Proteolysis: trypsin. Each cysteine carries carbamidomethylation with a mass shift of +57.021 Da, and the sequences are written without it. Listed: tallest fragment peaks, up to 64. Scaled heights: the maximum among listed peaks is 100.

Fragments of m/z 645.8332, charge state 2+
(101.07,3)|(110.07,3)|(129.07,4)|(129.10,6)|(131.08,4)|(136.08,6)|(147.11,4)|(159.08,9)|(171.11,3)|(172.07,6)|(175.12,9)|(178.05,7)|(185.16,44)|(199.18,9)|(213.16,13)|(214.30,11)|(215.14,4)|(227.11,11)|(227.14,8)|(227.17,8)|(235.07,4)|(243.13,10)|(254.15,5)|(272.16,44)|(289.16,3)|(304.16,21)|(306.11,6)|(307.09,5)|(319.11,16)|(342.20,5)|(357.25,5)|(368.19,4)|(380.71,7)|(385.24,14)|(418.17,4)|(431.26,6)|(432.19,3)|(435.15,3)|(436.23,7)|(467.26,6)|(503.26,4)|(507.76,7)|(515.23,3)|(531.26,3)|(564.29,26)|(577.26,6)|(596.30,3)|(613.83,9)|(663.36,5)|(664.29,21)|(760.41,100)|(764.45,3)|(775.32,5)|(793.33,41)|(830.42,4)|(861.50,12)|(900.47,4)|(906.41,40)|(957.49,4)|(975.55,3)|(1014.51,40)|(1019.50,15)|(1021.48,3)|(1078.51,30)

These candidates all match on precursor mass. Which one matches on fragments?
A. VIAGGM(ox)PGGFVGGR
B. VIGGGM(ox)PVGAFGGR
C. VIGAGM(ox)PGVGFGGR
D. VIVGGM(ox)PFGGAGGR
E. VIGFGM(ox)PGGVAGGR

Selected: B, VIGGGM(ox)PVGAFGGR.

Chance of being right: 99%
Peak labels: int(GGG) 172.07, y1 175.12, a2 185.16, b2 213.16, int(PVG) 254.15, y3 289.16, int(GGGM(ox)) 319.11, y8²⁺ 380.71, y4 436.23, b6-CH4SO 467.26, a6 503.26, b6 531.26, y6 564.29, y13²⁺ 596.30, parent-CH4SO²⁺ 613.83, y7 663.36, y8 760.41, y10-CH4SO 900.47, y11-CH4SO 957.49, y12-CH4SO 1014.51, y11 1021.48, y12 1078.51